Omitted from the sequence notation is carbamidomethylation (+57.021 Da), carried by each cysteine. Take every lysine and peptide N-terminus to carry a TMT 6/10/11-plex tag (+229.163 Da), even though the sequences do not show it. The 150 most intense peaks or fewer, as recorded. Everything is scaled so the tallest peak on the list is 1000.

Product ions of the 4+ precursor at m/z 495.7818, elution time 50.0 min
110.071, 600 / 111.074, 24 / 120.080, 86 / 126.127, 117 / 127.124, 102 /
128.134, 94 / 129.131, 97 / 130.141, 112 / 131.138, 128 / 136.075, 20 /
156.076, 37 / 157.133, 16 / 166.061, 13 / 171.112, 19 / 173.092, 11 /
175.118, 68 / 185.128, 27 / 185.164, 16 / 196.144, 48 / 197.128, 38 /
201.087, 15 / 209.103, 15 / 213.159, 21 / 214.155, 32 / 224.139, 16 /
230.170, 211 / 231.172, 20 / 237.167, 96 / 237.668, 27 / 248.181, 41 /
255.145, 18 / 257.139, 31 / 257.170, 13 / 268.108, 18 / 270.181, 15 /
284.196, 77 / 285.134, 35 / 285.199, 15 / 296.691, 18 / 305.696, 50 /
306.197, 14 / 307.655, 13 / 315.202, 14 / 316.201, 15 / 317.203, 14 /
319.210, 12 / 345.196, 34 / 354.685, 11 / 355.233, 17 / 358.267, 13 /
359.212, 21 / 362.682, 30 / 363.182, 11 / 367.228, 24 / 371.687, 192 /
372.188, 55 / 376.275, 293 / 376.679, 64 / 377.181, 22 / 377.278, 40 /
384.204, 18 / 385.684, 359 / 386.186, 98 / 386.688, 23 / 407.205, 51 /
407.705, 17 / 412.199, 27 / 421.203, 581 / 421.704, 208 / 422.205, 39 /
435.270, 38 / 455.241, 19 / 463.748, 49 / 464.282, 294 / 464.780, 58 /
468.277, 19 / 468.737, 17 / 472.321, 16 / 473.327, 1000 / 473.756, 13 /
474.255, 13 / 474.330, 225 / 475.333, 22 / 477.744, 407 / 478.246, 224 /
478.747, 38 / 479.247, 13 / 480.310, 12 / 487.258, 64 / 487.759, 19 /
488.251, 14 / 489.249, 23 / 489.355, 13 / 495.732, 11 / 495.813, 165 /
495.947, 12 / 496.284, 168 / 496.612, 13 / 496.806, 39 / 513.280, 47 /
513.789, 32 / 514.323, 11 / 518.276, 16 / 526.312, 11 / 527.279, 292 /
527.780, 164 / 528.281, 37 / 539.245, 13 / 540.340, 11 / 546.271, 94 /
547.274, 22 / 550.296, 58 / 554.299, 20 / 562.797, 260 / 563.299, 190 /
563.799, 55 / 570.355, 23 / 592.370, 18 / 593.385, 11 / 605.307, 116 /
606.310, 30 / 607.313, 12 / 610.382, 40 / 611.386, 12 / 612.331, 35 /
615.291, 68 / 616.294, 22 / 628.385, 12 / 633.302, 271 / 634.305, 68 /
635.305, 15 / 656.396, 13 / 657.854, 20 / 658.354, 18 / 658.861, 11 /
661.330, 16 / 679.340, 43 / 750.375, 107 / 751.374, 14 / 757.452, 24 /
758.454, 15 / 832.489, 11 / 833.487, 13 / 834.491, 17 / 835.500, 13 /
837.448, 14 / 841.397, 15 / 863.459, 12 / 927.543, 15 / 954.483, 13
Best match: DSGGSHALVAVFHPK - firm
Modifications: only the fixed ones
Backbone bonds with an ion: 13 of 14
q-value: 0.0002
Taxon: Mus musculus
Order not shown by the fragments: S2-G3
Annotation: 473.327 [y2]; 110.071 [H immonium]; 421.203 [b7^2+]; 477.744 [b8^2+]; 385.684 [b6^2+]; 464.282 [y6^2+]; 376.275 [y1]; 527.279 [b9^2+]; 633.302 [b5]; 562.797 [b10^2+]; 474.330 [y2 13C]; 478.246 [b8^2+ 13C]; 230.170 [cleaved tag]; 421.704 [b7^2+ 13C]; 563.299 [b10^2+ 13C]; 527.780 [b9^2+ 13C]; 131.138 [tag reporter]; 126.127 [tag reporter]; 605.307 [a5]; 130.141 [tag reporter]; 127.124 [tag reporter]; 386.186 [b6^2+ 13C]; 129.131 [tag reporter]; 237.167 [y2^2+]; 546.271 [b4]; 128.134 [tag reporter]; 120.080 [F immonium]; 284.196 [internal-ALV]; 634.305 [b5 13C]; 615.291 [b5-H2O]; 376.679 [b6-H2O^2+]; 464.780 [y6^2+ 13C]; 563.799 [b10^2+ 13C2]; 305.696 [y3^2+]; 610.382 [y3]; 377.278 [y1 13C]; 422.205 [b7^2+ 13C2]; 478.747 [b8^2+ 13C2]; 528.281 [b9^2+ 13C2]; 612.331 [b11^2+]; 285.134 [internal-FH]; 345.196 [b1]; 257.139 [internal-FH-CO]; 606.310 [a5 13C]; 185.128 [internal-AL]; 412.199 [b7-H2O^2+]; 237.668 [y2^2+ 13C]; 757.452 [y4]; 111.074 [H immonium 13C]; 386.688 [b6^2+ 13C2]; 489.249 [b3]; 570.355 [y8^2+]; 616.294 [b5-H2O 13C]; 377.181 [b6-H2O^2+ 13C]; 547.274 [b4 13C]; 475.333 [y2 13C2]; 213.159 [internal-LV]; 231.172 [cleaved tag 13C]; 455.241 [internal-AVFH]; 171.112 [internal-VA]; 384.204 [internal-VFH]; 355.233 [internal-ALVA]; 468.737 [b8-H2O^2+]; 157.133 [internal-AL-CO]; 185.164 [internal-LV-CO]; 518.276 [b9-H2O^2+]; 841.397 [b7]; 285.199 [internal-ALV 13C]; 209.103 [internal-HA]; 270.181 [internal-VAV]; 758.454 [y4 13C]; 635.305 [b5 13C2]; 306.197 [y3^2+ 13C]; 954.483 [b8]; 358.267 [y1-H2O]; 479.247 [b8^2+ 13C3]; 611.386 [y3 13C]; 607.313 [a5 13C2]

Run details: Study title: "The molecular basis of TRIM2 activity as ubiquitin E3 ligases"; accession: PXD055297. The study covers Homo sapiens and Mus musculus. Conditions of this sample: method: TMT isobaric labelling, high pH reversed-phase fractionation, nanoLC-MS/MS DDA; fraction: fraction 3. Protease used: trypsin. Precursors were fragmented using HCD.